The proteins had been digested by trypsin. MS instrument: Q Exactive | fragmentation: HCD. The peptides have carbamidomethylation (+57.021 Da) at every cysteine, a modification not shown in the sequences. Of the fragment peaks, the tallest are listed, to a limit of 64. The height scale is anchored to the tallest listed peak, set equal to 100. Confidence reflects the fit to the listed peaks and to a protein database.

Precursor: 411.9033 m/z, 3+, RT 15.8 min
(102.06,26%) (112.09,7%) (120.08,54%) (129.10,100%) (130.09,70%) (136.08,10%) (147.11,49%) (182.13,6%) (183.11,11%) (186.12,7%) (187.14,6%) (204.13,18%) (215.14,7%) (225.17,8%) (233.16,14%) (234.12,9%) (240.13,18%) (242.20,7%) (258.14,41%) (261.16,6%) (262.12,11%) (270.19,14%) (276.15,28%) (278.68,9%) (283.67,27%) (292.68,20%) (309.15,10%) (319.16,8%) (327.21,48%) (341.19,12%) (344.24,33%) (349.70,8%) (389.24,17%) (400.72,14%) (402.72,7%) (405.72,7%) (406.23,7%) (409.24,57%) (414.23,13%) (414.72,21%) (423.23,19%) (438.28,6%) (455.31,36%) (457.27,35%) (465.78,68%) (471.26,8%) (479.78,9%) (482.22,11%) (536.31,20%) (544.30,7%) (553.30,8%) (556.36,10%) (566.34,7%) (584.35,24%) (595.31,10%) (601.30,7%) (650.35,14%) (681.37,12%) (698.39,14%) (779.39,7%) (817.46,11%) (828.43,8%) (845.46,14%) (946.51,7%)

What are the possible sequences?
RIGKENFIEK
ID confidence: 0.99

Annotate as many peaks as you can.
102.06,imm(E)
112.09,imm(R-NH3)
120.08,imm(F)
129.10,y1-H2O+
130.09,y1-NH3+
147.11,y1+
186.12,int(GK)
233.16,int(FI-CO)
234.12,int(NF-CO)
242.20,a2+
258.14,y2-H2O+
261.16,int(FI)
262.12,int(NF)
270.19,b2+
276.15,y2+
283.67,b5-H2O++
292.68,b5++
327.21,b3+
341.19,b6-NH3++
349.70,b6++
389.24,y3+
406.23,precursor-NH3+++
414.23,b7-H2O++
414.72,b7-NH3++
423.23,b7++
438.28,b4-NH3+
455.31,b4+
471.26,b8-NH3++
479.78,b8++
536.31,y4+
544.30,b9++
556.36,a5+
566.34,b5-H2O+
584.35,b5+
650.35,y5+
681.37,b6-NH3+
698.39,b6+
779.39,y6+
817.46,a7+
828.43,b7-NH3+
845.46,b7+

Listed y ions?
y1, y2, y3, y4, y5 and y6.

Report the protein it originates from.
General vesicular transport factor p115 (USO1, O60763), residues 571 to 580.